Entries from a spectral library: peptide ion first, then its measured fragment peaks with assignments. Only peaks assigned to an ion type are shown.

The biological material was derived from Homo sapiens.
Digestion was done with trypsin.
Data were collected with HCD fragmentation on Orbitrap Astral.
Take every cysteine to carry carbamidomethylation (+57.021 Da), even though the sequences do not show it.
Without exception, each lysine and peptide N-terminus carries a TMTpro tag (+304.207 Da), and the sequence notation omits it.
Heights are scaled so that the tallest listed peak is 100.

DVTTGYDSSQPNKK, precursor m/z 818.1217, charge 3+
136.075;30.5(imm(Y)) 305.214;47.3(tag ion) 420.240;90.9(b1) 451.325;82.9(y1)
519.312;34.0(b2) 547.864;100.0(y4++) 655.406;20.6(y6++) 721.403;33.2(b4)
778.432;48.9(b5) 941.502;22.0(b6) 1056.513;39.8(b7) 1094.721;56.5(y4)
1143.550;19.7(b8) 1230.586;25.2(b9)
Estimated probability: 0.99

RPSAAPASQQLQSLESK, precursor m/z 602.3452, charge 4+
173.128;16.6(int(SL-CO)) 198.087;7.8(int(SQ-H2O)) 201.123;4.4(int(SL)) 216.098;5.2(int(SQ))
242.148;9.0(int(QL)) 305.213;5.2(tag ion) 311.171;12.6(int(AAPA)) 358.718;4.7(b4++)
394.240;17.6(b5++) 451.320;25.2(y1) 478.284;72.1(b7++) 512.799;23.8(b8-H2O++)
520.343;4.1(y2-H2O) 521.801;62.9(b8++) 538.350;41.4(y2) 585.830;41.7(b9++)
641.351;7.8(b10-NH3++) 649.379;23.9(y3-H2O) 649.858;100.0(b10++) 667.394;32.6(y3)
697.885;11.4(b11-NH3++) 706.398;14.8(b11++) 716.428;19.2(b4) 770.429;11.6(b12++)
780.475;5.3(y4) 813.945;10.3(b13++) 867.510;12.7(y5) 927.561;4.5(a7)
955.560;4.8(b7) 1024.593;6.2(b8-H2O) 1170.655;5.5(b9)
Estimated probability: 0.99

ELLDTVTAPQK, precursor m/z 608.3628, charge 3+
173.129;4.1(int(TV-CO)) 183.113;6.8(int(TV-H2O)) 189.087;4.4(int(DT-CO)) 198.123;3.4(int(PQ-CO))
199.070;5.7(int(DT-H2O)) 201.124;3.6(int(TV)) 217.082;6.3(int(DT)) 226.118;7.8(int(PQ))
229.118;5.6(int(LD)) 281.678;6.9(y2-NH3++) 284.160;13.4(int(TVT-H2O)) 302.171;3.5(int(TVT))
305.215;8.4(tag ion) 330.165;2.3(int(LDT)) 330.206;16.6(y3-NH3++) 338.718;43.7(y3++)
342.202;2.4(int(LLD)) 374.237;8.7(y4++) 434.258;25.4(b1) 451.319;60.5(y1)
519.344;2.7(a2) 529.327;6.7(b2-H2O) 547.340;45.7(b2) 561.367;5.0(y2-H2O)
562.350;7.1(y2-NH3) 579.378;15.6(y2) 632.432;2.9(a3) 658.416;2.4(y3-H2O)
659.409;4.2(y3-NH3) 660.424;39.7(b3) 676.430;100.0(y3) 747.466;7.0(y4)
775.452;71.9(b4) 848.503;5.8(a5) 858.487;24.7(b5-H2O) 876.497;46.1(b5)
957.556;3.7(b6-H2O) 975.571;7.6(b6) 1058.609;11.7(b7-H2O) 1147.645;3.9(b8)
Estimated probability: 0.99

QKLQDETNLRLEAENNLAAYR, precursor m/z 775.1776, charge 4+
136.075;62.8(imm(Y)) 175.119;90.8(y1) 321.154;33.2(y2-NH3) 405.278;40.2(a1)
433.284;42.2(b2++) 480.255;50.4(y4) 553.859;48.0(b4++) 602.861;24.8(b5-NH3++)
690.360;27.4(y6-NH3) 770.669;76.4(p-H2O++++) 783.439;62.8(b8++) 835.791;35.1(b16+++)
873.478;52.4(b17+++) 874.449;45.2(y15++) 889.142;27.5(y20+++) 938.980;77.1(y16++)
939.479;100.0(y16++ iso1) 1060.513;30.3(y18++) 1263.630;80.4(y11) 1515.791;50.8(y13-NH3)
1973.989;24.7(y17-H2O)
Estimated probability: 0.99

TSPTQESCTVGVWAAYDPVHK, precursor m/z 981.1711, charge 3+
110.072;21.6(imm(H)) 159.092;24.7(imm(W)) 294.691;57.9(y2++) 305.216;37.6(tag ion)
334.187;21.2(int(PVH)) 392.754;73.1(y4++) 406.262;34.4(b1) 451.321;100.0(y1)
456.207;21.4(int(PTQE)) 493.292;54.3(b2) 588.376;69.1(y2) 691.392;49.1(b4)
784.496;63.3(y4) 819.448;77.1(b5) 948.493;40.7(b6) 1035.529;44.0(b7)
1062.587;22.0(y6) 1133.629;22.3(y7) 1268.617;21.4(y20++) 1296.602;22.1(b9)
1452.704;16.7(b11) 1453.705;18.3(b11 iso1)
Estimated probability: 0.99